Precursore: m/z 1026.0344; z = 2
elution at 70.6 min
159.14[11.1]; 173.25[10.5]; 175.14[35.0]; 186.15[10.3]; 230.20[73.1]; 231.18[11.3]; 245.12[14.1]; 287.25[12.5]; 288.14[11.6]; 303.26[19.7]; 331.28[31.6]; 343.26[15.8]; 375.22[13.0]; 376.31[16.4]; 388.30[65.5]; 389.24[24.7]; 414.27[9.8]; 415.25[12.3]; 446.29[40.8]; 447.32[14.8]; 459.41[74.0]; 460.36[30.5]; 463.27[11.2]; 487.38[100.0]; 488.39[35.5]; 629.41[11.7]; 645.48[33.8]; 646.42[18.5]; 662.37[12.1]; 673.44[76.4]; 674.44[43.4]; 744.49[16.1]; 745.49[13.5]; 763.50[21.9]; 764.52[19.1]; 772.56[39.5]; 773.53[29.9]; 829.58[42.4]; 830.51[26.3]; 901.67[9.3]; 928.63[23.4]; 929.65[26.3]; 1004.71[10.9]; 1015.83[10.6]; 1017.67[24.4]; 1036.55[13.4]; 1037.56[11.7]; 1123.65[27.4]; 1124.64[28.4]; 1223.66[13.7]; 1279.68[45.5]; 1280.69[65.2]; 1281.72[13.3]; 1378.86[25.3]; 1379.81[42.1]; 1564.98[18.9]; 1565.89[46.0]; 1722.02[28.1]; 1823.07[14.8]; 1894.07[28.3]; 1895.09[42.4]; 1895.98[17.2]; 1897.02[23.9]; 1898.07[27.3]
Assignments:
175.14: y1 +R
375.22: y3 +LS
446.29: y4 +A
662.37: y6 +SE
763.50: y7 +T
1036.55: y10 +GSE
1123.65: y11 +S
1279.68: y13 +GV
1378.86: y14 +V
1564.98: y15 +W
331.28: b1 +[TMT6plex]-T
388.30: b2 +G
487.38: b3 +V
673.44: b4 +W
772.56: b5 +V
829.58: b6 +G
928.63: b7 +V
1015.83: b8 +S
245.12: y2-17
303.26: a1
459.41: a3
645.48: a4
744.49: a5
159.14: immonium W
389.24: b2+i
447.32: y4+i
488.39: b3+i
674.44: b4+i
830.51: b6+i
Suggested sequence: [TMT6plex]-TGVWVGVSGSETSEALSR [0.99]
Mods: a TMT 6/10/11-plex tag on the N-terminus
Molecular formula: C85[13C]4H144N23[15N]O31
Theoretical neutral mass: 2050.0534 Da
Precursor error: +0.4 ppm
Intensity explained: 55%
Precursor neutral mass: 2050.054 Da
Residues the ladder does not order: G9-E11, S13-E14, L16-S17

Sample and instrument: The biological source of the sample is Homo sapiens. Cleaved with trypsin. Fragmentation by HCD; spectra measured on Orbitrap Fusion. Low-resolution MS/MS; allow 0.5 m/z on fragment masses.